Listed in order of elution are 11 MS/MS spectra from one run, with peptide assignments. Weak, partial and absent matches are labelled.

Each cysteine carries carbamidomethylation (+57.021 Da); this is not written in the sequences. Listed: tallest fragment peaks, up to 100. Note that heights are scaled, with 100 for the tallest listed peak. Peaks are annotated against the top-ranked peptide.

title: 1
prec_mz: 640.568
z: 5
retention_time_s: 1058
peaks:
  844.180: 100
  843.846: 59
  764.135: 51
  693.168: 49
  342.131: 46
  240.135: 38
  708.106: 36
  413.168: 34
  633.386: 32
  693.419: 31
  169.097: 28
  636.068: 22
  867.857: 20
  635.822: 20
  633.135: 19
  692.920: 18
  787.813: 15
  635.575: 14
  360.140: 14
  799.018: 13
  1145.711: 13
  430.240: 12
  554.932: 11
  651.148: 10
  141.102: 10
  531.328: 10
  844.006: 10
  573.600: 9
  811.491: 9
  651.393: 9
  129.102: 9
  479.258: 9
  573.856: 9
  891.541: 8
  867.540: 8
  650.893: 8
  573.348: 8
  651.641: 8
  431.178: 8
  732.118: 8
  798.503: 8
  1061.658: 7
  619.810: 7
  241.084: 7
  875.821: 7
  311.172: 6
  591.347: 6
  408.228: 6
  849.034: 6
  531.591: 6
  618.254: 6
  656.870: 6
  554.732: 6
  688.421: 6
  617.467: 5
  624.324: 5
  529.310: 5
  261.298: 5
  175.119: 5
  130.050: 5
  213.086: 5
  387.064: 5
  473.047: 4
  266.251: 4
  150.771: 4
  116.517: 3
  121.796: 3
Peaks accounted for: no ion series assigned
Peptide: unknown

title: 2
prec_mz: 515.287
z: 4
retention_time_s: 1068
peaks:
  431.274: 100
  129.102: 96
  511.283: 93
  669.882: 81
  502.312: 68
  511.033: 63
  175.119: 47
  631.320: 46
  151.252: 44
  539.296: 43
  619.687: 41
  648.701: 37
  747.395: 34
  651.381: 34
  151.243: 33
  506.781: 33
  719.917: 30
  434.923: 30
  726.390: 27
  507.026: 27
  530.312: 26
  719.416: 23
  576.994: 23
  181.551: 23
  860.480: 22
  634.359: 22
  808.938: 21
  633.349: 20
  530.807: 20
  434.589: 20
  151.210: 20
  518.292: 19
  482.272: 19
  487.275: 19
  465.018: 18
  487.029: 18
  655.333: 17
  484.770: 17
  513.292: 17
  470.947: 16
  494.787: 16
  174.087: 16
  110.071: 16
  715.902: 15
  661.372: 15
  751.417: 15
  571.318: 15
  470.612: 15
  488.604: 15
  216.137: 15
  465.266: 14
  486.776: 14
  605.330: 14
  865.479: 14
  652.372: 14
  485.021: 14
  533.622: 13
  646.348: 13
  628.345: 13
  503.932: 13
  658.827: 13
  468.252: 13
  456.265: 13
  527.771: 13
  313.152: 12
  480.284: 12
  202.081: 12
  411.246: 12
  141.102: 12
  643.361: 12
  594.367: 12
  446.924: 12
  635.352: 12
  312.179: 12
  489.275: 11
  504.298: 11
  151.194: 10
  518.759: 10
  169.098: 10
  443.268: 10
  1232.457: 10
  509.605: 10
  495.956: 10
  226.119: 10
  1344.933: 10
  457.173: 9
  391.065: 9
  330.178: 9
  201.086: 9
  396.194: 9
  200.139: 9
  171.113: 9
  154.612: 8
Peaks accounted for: no ion series assigned
Peptide: unknown

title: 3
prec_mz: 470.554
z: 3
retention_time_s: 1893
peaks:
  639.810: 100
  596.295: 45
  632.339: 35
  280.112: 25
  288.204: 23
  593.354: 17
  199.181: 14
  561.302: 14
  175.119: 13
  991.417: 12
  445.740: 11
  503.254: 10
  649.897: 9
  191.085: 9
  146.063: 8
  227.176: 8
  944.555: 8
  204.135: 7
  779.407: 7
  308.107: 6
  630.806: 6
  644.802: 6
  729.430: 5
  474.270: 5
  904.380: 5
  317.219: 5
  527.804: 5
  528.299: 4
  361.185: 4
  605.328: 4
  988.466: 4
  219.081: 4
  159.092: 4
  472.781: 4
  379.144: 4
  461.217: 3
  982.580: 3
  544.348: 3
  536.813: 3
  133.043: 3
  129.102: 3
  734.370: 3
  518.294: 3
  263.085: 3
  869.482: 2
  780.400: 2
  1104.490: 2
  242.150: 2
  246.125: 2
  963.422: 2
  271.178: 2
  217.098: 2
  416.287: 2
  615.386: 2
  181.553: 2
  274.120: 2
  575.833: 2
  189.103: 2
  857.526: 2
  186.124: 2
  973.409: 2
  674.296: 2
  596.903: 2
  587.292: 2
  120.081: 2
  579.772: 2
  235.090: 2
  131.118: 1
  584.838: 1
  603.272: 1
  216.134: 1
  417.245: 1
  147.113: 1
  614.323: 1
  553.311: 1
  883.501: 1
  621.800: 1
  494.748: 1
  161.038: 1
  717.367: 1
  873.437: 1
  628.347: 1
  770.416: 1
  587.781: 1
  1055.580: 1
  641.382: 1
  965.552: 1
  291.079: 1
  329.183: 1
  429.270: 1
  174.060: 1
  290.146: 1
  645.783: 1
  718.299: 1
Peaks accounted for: 175.12 y1 +R, 288.20 y2 +I, 417.25 y3 +E, 518.29 y4 +T, 605.33 y5 +S, 734.37 y6 +E, 445.74 y7^2+ +R, 503.25 y8^2+ +D, 596.30 y9^2+ +W, 639.81 y10^2+ +S, 219.08 b2 +MS, 271.18 y2-17, 988.47 y8-17, 587.29 y9-18^2+, 587.78 y9-17^2+, 630.81 y10-18^2+, 191.09 a2, 246.13 int SW-28, 274.12 int SW, 159.09 imm W
Peptide: MSWDRESTEIR (prob. 99%)
Calculated mass: 1408.6405 Da; Backbone bonds with an ion: 10 of 10

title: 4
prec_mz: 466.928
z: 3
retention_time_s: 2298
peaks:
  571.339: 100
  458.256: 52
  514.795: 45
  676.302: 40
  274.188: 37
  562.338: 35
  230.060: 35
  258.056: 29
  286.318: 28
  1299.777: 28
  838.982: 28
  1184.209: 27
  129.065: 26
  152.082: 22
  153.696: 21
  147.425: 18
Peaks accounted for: 274.19 y2 +VR, 458.26 y7^2+, 514.80 y8^2+ +I, 571.34 y9^2+ +L, 562.34 y9-18^2+
Peptide: EQLIRNLEEVR (prob. 90%)
Calculated mass: 1397.7627 Da; Backbone bonds with an ion: 4 of 10

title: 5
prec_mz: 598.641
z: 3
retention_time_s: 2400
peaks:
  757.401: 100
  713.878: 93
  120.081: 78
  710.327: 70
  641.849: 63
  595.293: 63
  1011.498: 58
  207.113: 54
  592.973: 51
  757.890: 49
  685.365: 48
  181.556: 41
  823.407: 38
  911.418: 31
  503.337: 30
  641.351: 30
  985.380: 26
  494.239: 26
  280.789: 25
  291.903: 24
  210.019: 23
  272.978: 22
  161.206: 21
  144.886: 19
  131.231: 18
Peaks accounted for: 494.24 y4, 595.29 y5 +T, 710.33 y6 +D, 823.41 y7 +L, 685.37 b13-18^2+, 592.97 p-17^3+
Peptide: QDLQGKITSLDTSTMR (prob. 90%)
Calculated mass: 1792.8989 Da; Backbone bonds with an ion: 4 of 15

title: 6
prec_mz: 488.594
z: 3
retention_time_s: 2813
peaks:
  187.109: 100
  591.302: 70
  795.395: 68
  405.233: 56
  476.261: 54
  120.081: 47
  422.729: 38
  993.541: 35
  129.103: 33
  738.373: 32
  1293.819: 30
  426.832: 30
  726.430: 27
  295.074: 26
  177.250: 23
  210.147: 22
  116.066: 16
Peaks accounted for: 405.23 y3 +VMR, 591.30 y5 +DA, 738.37 y6 +F, 795.40 y7 +G, 993.54 y9 +VV, 726.43 b7, 187.11 a2, 120.08 imm F
Peptide: DVQKVVGFDAVMR (prob. 90%)
Calculated mass: 1462.7602 Da; Backbone bonds with an ion: 5 of 12

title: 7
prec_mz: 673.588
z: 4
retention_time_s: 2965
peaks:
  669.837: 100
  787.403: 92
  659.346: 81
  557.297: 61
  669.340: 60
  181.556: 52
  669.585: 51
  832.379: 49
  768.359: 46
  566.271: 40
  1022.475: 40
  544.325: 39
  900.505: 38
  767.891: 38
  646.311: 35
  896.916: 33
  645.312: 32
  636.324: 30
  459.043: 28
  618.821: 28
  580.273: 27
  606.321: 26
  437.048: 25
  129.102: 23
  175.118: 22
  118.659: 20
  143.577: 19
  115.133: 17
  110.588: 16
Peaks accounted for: 175.12 y1 +R, 544.33 y4 +IQQ, 659.35 y5 +D, 787.40 y6 +Q, 900.51 y7 +L, 557.30 y13^3+, 606.32 y14^3+ +F, 1022.48 b8, 580.27 b9^2+ +H, 832.38 b13^2+, 143.58 y2-17^2+, 669.34 p-17^4+, 669.59 p-17^4+ isotope, 669.84 p-17^4+ 2nd isotope
Peptide: SNREEMKFHEFVEKLQDIQQR (prob. 90%)
Calculated mass: 2690.3235 Da; Backbone bonds with an ion: 9 of 20

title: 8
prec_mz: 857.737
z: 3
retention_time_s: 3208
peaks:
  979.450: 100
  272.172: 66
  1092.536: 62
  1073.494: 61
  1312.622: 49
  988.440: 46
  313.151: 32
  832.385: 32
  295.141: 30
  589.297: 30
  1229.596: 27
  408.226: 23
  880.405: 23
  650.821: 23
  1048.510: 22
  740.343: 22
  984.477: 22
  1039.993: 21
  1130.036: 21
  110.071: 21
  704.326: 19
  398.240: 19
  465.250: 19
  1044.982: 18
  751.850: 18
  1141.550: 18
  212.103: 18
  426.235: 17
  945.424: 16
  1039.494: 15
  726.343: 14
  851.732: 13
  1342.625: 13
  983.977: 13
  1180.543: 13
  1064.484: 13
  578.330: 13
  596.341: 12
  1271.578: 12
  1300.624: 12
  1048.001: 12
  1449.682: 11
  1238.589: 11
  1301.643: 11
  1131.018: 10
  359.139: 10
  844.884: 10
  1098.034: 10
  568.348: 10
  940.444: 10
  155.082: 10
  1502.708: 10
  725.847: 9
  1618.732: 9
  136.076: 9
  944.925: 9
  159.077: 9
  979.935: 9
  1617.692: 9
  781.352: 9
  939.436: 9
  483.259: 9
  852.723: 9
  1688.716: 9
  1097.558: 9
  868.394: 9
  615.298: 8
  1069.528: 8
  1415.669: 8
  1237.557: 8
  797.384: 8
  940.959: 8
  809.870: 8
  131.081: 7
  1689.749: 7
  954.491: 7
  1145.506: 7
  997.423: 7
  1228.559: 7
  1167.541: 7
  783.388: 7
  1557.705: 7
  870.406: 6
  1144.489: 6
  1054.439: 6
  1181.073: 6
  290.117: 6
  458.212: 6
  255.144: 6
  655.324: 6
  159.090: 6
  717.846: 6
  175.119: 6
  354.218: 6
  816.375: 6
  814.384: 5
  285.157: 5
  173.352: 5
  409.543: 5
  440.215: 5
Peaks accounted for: no ion series assigned
Peptide: no reliable match

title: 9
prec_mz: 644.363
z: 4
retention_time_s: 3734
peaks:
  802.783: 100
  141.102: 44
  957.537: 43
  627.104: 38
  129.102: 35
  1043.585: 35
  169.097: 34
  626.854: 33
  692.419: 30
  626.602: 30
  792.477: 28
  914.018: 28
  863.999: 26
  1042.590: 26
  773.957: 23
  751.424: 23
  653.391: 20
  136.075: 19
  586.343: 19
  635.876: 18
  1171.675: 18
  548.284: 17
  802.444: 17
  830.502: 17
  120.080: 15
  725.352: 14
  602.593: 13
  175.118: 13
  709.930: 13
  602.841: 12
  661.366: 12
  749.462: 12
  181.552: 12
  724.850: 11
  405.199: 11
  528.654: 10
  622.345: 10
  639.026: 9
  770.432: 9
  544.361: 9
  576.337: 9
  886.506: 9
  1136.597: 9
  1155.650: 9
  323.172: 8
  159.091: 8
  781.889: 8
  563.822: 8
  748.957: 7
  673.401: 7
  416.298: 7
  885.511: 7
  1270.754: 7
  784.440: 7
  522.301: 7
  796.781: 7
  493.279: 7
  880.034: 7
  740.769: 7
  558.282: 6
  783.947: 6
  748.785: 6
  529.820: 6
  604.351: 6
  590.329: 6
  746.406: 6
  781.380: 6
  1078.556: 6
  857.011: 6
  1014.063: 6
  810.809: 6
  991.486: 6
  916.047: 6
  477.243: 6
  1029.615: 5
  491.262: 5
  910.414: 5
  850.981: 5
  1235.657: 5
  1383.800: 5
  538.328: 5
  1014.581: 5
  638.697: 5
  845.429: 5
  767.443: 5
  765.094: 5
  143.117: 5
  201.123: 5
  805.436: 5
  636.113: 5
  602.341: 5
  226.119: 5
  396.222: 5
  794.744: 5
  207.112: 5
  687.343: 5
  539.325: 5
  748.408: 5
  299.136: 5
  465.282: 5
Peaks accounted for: 175.12 y1 +R, 416.30 y3 +IK, 544.36 y4 +Q, 673.40 y5 +E, 802.44 y6 +E, 1043.59 y8 +QI, 522.30 y8^2+, 1171.68 y9 +K, 586.34 y9^2+, 1270.75 y10 +V, 635.88 y10^2+, 692.42 y11^2+ +L, 748.96 y12^2+ +L, 792.48 y13^2+ +S, 528.65 y13^3+, 857.01 y14^2+ +E, 885.51 y15^2+ +G, 914.02 y16^2+ +G, 957.54 y17^2+ +S, 638.70 y17^3+, 1014.06 y18^2+ +L, 1042.59 y19^2+ +G, 751.42 y21^3+ +PA, 770.43 y22^3+ +G, 802.78 y23^3+ +P, 602.34 y23^4+, 626.60 y24^4+ +P, 169.10 b2 +AP, 323.17 b4 +PG, 491.26 b6 +PA, 548.28 b7 +G, 661.37 b8 +L, 748.41 b9 +S, 991.49 b12 +GGE, 1136.60 b23^2+, 784.44 y6-18, 141.10 a2, 201.12 int LS, 226.12 int GPA, 477.24 int PPGPAG, 493.28 int PGPAGL, 602.59 y23^4+ isotope, 602.84 y23^4+ 2nd isotope, 626.85 y24^4+ isotope, 627.10 y24^4+ 2nd isotope, 639.03 y17^3+ isotope, 749.46 y12^2+ isotope
Peptide: APPGPAGLSGGESLLVKQIEEQIKR (prob. 99%)
Calculated mass: 2573.4177 Da; Backbone bonds with an ion: 22 of 24

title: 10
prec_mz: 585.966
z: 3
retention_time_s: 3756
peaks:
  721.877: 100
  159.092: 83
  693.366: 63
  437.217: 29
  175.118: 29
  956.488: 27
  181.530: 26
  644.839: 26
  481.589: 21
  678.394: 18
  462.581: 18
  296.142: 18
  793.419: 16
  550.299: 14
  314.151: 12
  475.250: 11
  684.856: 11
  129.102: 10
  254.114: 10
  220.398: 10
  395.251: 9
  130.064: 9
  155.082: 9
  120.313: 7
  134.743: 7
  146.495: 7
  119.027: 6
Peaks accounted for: no ion series assigned
Peptide: no peptide assigned

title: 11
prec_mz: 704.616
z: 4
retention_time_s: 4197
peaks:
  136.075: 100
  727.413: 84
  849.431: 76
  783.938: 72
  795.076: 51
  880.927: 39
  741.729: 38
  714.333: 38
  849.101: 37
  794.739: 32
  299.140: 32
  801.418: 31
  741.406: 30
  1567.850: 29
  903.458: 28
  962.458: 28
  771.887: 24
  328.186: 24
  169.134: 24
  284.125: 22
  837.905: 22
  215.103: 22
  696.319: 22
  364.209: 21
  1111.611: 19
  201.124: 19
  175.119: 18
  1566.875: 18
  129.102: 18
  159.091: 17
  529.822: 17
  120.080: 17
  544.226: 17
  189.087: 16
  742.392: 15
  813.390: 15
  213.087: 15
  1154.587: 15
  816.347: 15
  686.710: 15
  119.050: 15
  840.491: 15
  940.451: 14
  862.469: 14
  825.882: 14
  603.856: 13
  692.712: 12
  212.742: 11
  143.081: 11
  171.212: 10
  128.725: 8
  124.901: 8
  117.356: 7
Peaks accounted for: no ion series assigned
Peptide: not identified

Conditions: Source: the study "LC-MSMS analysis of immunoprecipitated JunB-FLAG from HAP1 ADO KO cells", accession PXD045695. Sample origin: Homo sapiens. The study asks whether N-terminal cysteine proteins are acetylated by NatA or oxidised by the oxygen-sensing enzyme ADO. Here, FLAG-tagged JunB was immunoprecipitated from ADO knockout HAP1 cells treated with control siRNA or siRNA against NAA10 or NAA20, with two biological replicates each. The JunB N-terminal acetylation status was then determined by LC-MS/MS. Flag-Trap immunoprecipitation of JUNB-FLAG, on-bead reduction (DTT), alkylation (chloroacetamide), overnight Arg-C digestion, C18 desalting; nanoLC (Ultimate 3000, EASY-spray) coupled to Orbitrap Eclipse, label-free DDA. Sample details: strain: HAP1; material: cells; genotype: ADO knockout, transfected with JUNB-FLAG plasmid; health: chronic myelogenous leukemia derived cell line; treatment: non-targeting control siRNA; dose: 25 nM siRNA; medium: IMDM; extract: JUNB-FLAG immunoprecipitation (Flag-Trap), Arg-C digest. Spectra were recorded on Orbitrap Eclipse using HCD fragmentation.